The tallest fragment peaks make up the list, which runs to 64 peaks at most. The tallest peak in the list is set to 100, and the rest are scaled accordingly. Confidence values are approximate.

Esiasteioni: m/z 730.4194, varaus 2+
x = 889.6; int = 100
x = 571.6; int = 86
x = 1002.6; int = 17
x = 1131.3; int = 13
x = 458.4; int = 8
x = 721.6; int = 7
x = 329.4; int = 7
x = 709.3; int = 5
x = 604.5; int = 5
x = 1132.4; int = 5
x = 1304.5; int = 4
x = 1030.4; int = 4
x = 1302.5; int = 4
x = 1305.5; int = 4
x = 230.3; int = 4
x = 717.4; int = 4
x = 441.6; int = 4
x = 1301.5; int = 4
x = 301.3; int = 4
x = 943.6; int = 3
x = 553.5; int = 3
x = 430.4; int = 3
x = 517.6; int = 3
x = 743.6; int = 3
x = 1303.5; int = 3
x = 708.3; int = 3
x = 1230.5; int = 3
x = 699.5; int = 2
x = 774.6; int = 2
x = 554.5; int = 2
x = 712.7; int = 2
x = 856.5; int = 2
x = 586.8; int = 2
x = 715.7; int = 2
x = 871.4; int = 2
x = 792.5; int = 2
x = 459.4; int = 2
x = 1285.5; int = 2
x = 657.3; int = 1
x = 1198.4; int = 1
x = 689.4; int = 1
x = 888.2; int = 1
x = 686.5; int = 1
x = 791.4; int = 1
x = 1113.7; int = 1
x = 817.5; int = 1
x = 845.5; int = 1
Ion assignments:
301.3,a1
329.4,b1
430.4,b2
458.4,y4
459.4,y4 M+1
517.6,b3
553.5,y5-H2O
571.6,y5
604.5,b4
699.5,b5-H2O
717.4,b5
721.6,precursor-H2O++
743.6,y7
774.6,b6
856.5,y8
889.6,b7
943.6,y9
1002.6,b8
Suggested sequence: (+229.16)-VTSSLGDIPVSR
Estimated confidence: high
PTMs: a TMT 6/10/11-plex tag on the N-terminus; Molecular formula: C60[13C]4H111N16[15N]O21; Error: -0.2 ppm; From protein: ADP-ribosylation factor-binding protein GGA2 (GGA2, Q9UJY4)

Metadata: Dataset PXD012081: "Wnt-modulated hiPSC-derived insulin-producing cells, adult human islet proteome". The sample is from Homo sapiens. Conditions of this sample: run type: fraction series; material: hiPSC-derived pancreatic endocrine cells and adult pancreatic islets (mixed in TMT pool); extract: basic pH reversed-phase peptide fraction. The digest was prepared with trypsin. Acquisition: CID on Orbitrap Fusion. Low-resolution MS/MS; allow 0.5 m/z on fragment masses.